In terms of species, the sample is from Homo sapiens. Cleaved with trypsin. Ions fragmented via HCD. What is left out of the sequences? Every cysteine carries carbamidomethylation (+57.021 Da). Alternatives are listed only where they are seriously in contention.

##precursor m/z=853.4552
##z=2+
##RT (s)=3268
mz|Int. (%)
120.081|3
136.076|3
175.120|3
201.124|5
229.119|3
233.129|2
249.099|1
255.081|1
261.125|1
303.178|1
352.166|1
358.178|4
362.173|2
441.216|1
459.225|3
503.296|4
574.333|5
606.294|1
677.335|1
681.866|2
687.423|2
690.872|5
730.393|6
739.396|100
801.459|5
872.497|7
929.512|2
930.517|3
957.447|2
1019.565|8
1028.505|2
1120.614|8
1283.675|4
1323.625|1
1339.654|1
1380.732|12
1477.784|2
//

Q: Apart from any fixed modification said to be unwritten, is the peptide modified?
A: No, there is none to report.

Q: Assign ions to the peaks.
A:
* 120.081 = F immonium
* 136.076 = Y immonium
* 175.120 = y1
* 201.124 = a2
* 229.119 = b2
* 233.129 = int. PY-CO
* 261.125 = int. PY
* 303.178 = y2
* 358.178 = int. PPY
* 362.173 = int. PYT
* 459.225 = int. PPYT
* 503.296 = y4
* 574.333 = y5
* 606.294 = int. PPYTF
* 677.335 = int. PPYTFA
* 681.866 = y12-H2O++
* 687.423 = y6
* 690.872 = y12++
* 730.393 = y13-H2O++
* 739.396 = y13++
* 801.459 = y7
* 872.497 = y8
* 1019.565 = y9
* 1120.614 = y10
* 1283.675 = y11
* 1380.732 = y12
* 1477.784 = y13

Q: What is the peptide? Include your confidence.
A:
  DLPPYTFANLASLQR, 0.99

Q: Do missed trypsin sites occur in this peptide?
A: No missed sites.

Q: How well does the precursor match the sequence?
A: The mass error is +7.2 ppm, as the calculated m/z is 853.4490.

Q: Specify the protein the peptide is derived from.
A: Transforming growth factor beta activator LRRC32 (LRRC32, Q14392), residues 400 to 414.